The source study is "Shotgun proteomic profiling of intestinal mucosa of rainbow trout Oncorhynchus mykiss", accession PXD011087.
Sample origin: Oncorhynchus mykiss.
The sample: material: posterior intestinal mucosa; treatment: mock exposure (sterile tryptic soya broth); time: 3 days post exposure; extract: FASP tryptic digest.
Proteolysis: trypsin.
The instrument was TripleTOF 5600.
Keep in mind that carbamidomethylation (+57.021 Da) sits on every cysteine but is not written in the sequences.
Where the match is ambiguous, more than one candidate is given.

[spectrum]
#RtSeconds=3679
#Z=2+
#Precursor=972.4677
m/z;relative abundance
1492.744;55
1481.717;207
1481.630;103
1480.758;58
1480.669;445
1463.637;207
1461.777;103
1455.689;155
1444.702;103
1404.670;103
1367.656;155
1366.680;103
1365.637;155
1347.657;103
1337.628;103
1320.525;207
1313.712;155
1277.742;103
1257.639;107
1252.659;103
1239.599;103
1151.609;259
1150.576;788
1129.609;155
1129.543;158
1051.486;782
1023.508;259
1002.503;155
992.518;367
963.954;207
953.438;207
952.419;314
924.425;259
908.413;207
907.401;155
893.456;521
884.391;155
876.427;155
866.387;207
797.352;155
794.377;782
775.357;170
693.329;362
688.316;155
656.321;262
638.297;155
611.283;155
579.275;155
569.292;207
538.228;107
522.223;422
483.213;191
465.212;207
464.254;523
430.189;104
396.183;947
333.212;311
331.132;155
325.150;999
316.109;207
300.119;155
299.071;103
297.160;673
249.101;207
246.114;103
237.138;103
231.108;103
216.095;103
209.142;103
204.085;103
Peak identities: 325.150: b4, 396.183: b5, 1150.576: b12, 794.377: y7, 1051.486: b11, 464.254: y4, 893.456: y8, 1480.669: b15, 522.223: b7-H2O, 992.518: y9, 693.329: y6, 952.419: b10, 333.212: y3, 924.425: a10, 465.212: b6-H2O, 963.954: parent-NH3++, 1463.637: b15-NH3, 483.213: b6, 579.275: y5, 797.352: b9-H2O, 876.427: y8-NH3, 1365.637: b14, 1257.639: y11, 430.189: int(VTND), 216.095: int(TN), 1239.599: y11-H2O, 1347.657: b14-H2O, 1404.670: y12, 1444.702: y13-NH3
Candidates: {"[Gln->pyro-Glu]-QGGVASGFQHVVTNDMSVK": "99%"}
Chemical formula: C83H130N24O28S; Monoisotopic mass: 1942.9207 Da; Bonds covered: 12 of 18; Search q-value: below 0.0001; Precursor neutral mass: 1942.921 Da